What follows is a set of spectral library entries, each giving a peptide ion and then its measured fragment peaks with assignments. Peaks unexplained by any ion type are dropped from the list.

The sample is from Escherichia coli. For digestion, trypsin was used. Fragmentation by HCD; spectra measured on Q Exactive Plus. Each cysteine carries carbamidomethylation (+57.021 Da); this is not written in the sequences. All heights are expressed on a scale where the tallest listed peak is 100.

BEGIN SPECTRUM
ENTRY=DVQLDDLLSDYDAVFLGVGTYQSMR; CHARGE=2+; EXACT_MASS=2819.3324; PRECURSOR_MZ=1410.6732
m/z	Intensität	Zuordnung
842.378	100	y7
1259.620	99	y11 isotope
998.468	96	y9
1258.620	81	y11
1909.873	57	y17 isotope
1111.549	42	y10
799.379	36	b7
343.160	29	b3
1908.875	27	y17
1429.730	26	y13 isotope
1544.761	23	y14 isotope
1707.803	23	y15 isotope
1358.681	22	y12 isotope
1822.841	21	b16
1428.715	21	y13
393.190	19	y3
912.459	18	b8
1357.685	18	y12
941.449	18	y8
1543.745	17	y14
1706.800	17	y15
521.250	15	y4
686.296	15	b6
456.240	14	b4
571.274	12	b5
472.205	12	int. QLDD
684.318	11	y5
357.175	11	int. QLD
215.102	9	b2
785.368	9	y6
1821.825	9	y16
782.361	9	b7-NH3
781.371	9	b7-H2O
344.144	8	int. LDD
2021.948	8	y18
228.133	5	int. VQ
668.290	4	b6-H2O
306.158	4	y2
982.478	4	b9-NH3
1463.658	4	b13
1277.575	3	b11
1445.616	3	b13-H2O
772.385	3	y14++
554.242	3	b5-NH3
END SPECTRUM
Confidence: 0.99

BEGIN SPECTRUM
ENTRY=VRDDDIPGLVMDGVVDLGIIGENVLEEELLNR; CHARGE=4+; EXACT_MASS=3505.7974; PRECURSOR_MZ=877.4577
m/z	Intensität	Zuordnung
714.338	100	b6
1015.536	90	y8
1080.566	63	b10
1414.712	60	y12
902.452	58	y7
981.497	57	b9
868.408	53	b8
289.161	49	y2
773.409	39	y6
601.255	28	b5
402.245	27	y3
1527.792	26	y13
613.298	21	int. PGLVMD
491.254	20	b9++
540.787	13	b10++
515.328	12	y4
1228.645	12	y10
644.367	10	y5
1383.649	10	b13
272.131	9	y2-NH3
399.223	9	int. DLGI
663.813	9	b12++
268.163	8	int. IPG
606.299	7	b11++
1697.882	7	y15
1396.687	7	y12-H2O
304.096	7	int. MDG
1482.711	6	b14
434.711	6	b8++
367.234	6	int. PGLV
403.164	6	int. VMDG
414.197	5	int. IGEN
END SPECTRUM
Confidence: 0.99

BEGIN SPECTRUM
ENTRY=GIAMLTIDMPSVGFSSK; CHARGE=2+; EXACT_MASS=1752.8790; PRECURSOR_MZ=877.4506
m/z	Intensität	Zuordnung
1268.620	100	y12
808.417	93	y8
1054.484	90	y10
242.150	66	b3
939.461	51	y9
1167.575	47	y11
171.113	37	b2
373.189	36	b4
525.269	33	y5
187.143	17	int. LT-CO
1381.703	16	y13
321.177	15	y3
129.102	15	y1-H2O
215.139	12	int. LT
700.394	12	b7
143.117	12	a2
587.324	10	b6
486.274	9	b5
187.107	9	int. SV
624.338	9	y6
147.112	8	y1
203.083	8	int. AM
417.214	8	int. AMLT
693.344	8	y7-H2O
END SPECTRUM
Confidence: 0.99

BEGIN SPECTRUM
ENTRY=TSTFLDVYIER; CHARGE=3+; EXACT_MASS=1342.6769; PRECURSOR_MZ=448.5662
m/z	Intensität	Zuordnung
136.076	100	immonium Y
580.309	97	y4
417.245	81	y3
175.119	42	y1
304.161	37	y2
120.081	27	immonium F
272.123	15	b3-H2O
221.128	15	int. TF-CO
679.375	14	y5
613.308	14	y10-NH3++
419.193	14	b4-H2O
249.123	12	int. TF
376.186	11	int. FLD
249.159	11	int. YI-CO
794.399	11	y6
665.312	10	b6
290.658	8	y4++
287.135	8	y2-NH3
477.233	8	int. TFLD
161.092	6	a2
647.300	6	b6-H2O
532.277	5	b5-H2O
243.134	5	int. IE
229.118	5	int. LD
437.202	5	b4
189.087	5	b2
215.139	5	int. IE-CO
261.159	4	int. FL
277.153	4	int. YI
158.092	4	y1-NH3
209.126	3	y3++
563.284	3	y4-NH3
231.113	3	int. TF-H2O
233.165	3	int. FL-CO
362.207	2	int. TFL
290.134	2	b3
907.490	2	y7
END SPECTRUM
Confidence: 0.99

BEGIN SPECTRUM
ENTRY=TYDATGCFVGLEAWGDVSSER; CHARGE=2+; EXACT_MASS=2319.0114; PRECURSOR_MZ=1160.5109
m/z	Intensität	Zuordnung
1305.605	100	y12
1404.673	47	y13
749.339	42	y7
1006.461	40	y9
1135.495	37	y10
935.416	32	y8
1768.797	27	y16
577.293	27	y5
1551.755	26	y14
478.225	24	y4
175.119	15	y1
1248.594	14	y11
237.123	13	a2
380.146	6	b3
1015.420	6	b9
1711.784	6	y15
898.341	5	b8-H2O
751.282	5	b7-H2O
997.407	5	b9-H2O
265.120	5	b2
391.195	5	y3
591.250	4	b6-H2O
451.179	4	b4
534.224	4	b5-H2O
319.108	4	int. TGC
365.129	4	int. GCF
END SPECTRUM
Confidence: 0.99

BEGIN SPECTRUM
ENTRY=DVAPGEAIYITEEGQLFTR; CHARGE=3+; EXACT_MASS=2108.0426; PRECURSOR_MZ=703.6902
m/z	Intensität	Zuordnung
187.108	100	a2
215.103	65	b2
721.398	50	y6
355.161	44	int. APGE
850.443	41	y7
1080.531	40	y9
423.233	27	y3
1356.679	23	y11
631.309	22	int. PGEAIY
468.246	22	int. PGEAI
979.483	20	y8
284.124	19	int. PGE
286.140	15	b3
536.317	15	y4
276.166	14	y2
1193.621	12	y10
175.119	12	y1
231.097	11	int. TE
753.379	8	b8
664.376	8	y5
1469.762	7	y12
203.102	7	int. TE-CO
249.159	6	int. IY-CO
215.139	6	int. IT
916.446	6	b9
213.088	3	int. TE-H2O
360.141	3	int. TEE
169.096	3	int. AP
961.472	3	y8-H2O
187.143	3	int. IT-CO
242.149	3	int. QL
258.109	3	int. GEA
187.072	2	int. GE
277.155	2	int. IY
640.296	2	b7
962.462	2	y8-NH3
832.428	2	y7-H2O
186.088	2	int. GQ
END SPECTRUM
Confidence: 0.99